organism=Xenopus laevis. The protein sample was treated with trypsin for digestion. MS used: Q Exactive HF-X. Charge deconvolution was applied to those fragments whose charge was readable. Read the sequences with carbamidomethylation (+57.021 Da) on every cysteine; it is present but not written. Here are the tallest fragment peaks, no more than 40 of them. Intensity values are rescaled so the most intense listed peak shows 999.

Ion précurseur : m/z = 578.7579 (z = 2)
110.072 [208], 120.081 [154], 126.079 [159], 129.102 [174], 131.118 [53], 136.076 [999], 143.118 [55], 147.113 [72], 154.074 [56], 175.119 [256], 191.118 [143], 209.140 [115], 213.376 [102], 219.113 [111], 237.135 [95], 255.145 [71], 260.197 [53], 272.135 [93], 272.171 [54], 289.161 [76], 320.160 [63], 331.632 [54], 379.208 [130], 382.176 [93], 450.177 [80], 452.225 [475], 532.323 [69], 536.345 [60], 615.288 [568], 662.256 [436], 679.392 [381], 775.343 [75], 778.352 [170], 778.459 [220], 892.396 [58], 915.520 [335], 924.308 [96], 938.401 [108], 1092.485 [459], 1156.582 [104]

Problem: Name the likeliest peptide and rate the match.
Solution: AFYLPN[+0.9840]CDR
Est. probability: 98%

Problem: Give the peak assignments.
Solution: 120.081 is immonium F, 136.076 is immonium Y, 175.119 is y1, 191.118 is a2, 219.113 is b2, 272.135 is y2-H2O, 331.632 is y5 2+, 382.176 is b3, 450.177 is y3, 662.256 is y5, 775.343 is y6, 938.401 is y7